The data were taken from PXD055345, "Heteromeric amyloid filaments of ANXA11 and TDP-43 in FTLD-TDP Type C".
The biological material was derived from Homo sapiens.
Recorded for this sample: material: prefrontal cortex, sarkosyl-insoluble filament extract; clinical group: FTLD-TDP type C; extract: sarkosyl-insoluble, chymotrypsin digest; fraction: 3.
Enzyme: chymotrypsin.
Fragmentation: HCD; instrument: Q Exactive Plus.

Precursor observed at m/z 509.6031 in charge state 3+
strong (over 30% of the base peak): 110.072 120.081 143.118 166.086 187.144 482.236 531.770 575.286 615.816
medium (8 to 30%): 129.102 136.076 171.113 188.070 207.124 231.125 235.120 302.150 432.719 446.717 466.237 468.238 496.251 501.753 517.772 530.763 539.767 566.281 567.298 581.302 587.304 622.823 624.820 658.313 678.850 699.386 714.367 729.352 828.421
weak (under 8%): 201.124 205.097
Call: VAESRDVAPHVSLF
Probability: 98%
Mods: none
Molecular formula: C68H107N19O21
Error: -0.9 ppm
Intensity explained: 54%
Observed mass: 1525.787 Da
Order not fixed by the main ion series: E3-D6, V7-A8, P9-H10
Ion assignments: y_1 = 166.086, y_6 = 699.386, y_12^2 = 678.850, y_13^2 = 714.367, b_2 = 171.113, b_6 = 658.313, b_8 = 828.421, b_10^2 = 531.770, b_11^2 = 581.302, b_12^2 = 624.820, b_12-H2O^2 = 615.816, a_2 = 143.118, int. SL = 201.124, int. PH-CO = 207.124, int. PH = 235.120, Imm-H = 110.072, Imm-F = 120.081